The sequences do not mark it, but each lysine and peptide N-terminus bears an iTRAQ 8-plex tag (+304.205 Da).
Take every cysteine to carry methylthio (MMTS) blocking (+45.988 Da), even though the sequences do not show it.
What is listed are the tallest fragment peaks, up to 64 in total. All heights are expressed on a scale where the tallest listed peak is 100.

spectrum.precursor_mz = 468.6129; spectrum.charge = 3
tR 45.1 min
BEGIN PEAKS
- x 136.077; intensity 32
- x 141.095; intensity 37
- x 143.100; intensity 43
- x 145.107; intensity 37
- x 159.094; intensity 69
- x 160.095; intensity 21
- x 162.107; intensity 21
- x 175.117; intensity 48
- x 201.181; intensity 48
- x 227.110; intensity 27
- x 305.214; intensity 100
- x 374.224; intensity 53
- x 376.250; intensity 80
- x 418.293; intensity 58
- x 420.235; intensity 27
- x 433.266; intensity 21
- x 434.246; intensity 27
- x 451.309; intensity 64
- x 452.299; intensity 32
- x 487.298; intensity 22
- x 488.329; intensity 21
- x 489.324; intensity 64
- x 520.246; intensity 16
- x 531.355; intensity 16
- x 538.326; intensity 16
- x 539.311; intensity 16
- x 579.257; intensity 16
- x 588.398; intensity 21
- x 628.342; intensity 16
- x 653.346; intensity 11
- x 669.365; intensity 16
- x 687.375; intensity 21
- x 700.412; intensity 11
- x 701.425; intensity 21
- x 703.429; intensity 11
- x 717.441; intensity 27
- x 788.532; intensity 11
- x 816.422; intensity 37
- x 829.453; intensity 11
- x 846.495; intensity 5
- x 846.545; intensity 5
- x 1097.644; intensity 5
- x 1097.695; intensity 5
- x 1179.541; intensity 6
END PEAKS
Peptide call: ALVEEALAQR [0.99]
Modified residues: only the fixed ones; Chemical formula: C54[13C]7H106N17[15N]O19; Explained intensity: 27%; Cleavages seen: 7 of 9; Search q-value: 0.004; Measured neutral mass: 1402.817 Da; Residues whose order the peaks leave open: L7-Q9
Peak identities:
- y1, 175.12
- b1, 376.25
- y4, 487.30
- b2, 489.32
- b3, 588.40
- y6-H2O, 669.37
- y6, 687.38
- b4, 717.44
- y7, 816.42
- b5, 846.50

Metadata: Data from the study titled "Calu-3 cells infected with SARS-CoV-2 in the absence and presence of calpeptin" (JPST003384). The sample originates from Homo sapiens. Conditions of this sample: strain: Calu-3; material: cells. Protein cleavage by trypsin. Instrument used: TripleTOF 5600.